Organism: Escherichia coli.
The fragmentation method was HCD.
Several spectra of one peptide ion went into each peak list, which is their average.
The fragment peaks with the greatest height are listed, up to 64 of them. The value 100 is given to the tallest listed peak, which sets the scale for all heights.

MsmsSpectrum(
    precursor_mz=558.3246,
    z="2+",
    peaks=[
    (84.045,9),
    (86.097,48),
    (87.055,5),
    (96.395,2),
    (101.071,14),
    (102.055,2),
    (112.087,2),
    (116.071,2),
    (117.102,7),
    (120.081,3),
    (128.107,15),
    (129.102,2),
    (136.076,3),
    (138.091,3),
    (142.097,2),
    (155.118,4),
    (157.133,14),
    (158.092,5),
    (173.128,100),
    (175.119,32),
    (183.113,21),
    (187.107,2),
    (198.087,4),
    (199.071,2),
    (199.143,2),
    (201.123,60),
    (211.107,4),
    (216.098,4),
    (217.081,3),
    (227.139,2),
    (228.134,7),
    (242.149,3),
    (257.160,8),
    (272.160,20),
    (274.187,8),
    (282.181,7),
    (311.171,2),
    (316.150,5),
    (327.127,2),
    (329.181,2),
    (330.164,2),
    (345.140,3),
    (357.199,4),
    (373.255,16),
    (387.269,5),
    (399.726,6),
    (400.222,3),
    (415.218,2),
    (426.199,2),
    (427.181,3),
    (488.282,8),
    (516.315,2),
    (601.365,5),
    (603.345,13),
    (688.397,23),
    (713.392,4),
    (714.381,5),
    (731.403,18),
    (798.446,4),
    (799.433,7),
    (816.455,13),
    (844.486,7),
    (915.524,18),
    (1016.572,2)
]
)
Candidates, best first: {"SLAIQSEIVR": 0.99}
PTMs: none | Formula: C48H86N14O16 | Share of listed intensity explained: 71% | Backbone bonds with an ion: 8 of 9 | Stretches of unproven order: S1-L2
Fragment ions:
175.12 y1+
274.19 y2+
387.27 y3+
516.32 y4+
603.35 y5+
731.40 y6+
844.49 y7+
915.52 y8+
201.12 b2+
272.16 b3+
158.09 y1-NH3+
257.16 y2-NH3+
713.39 y6-H2O+
714.38 y6-NH3+
357.20 y6-H2O++
183.11 b2-H2O+
173.13 a2+
198.09 internal-QS-H2O
199.07 internal-SE-H2O
216.10 internal-QS
217.08 internal-SE
242.15 internal-IQ
311.17 internal-IQS-H2O
327.13 internal-QSE-H2O
329.18 internal-IQS
330.16 internal-SEI
345.14 internal-QSE
400.22 internal-AIQS
84.05 imm E-H2O
86.10 imm L/I
101.07 imm Q
102.06 imm E
112.09 imm R-NH3
Apparently also in the isolation window: VTVQSLDVVR [z=2] - y3+ 373.26, y4+ 488.28, y5+ 601.37, y6+ 688.40, y7+ 816.46, y9+ 1016.57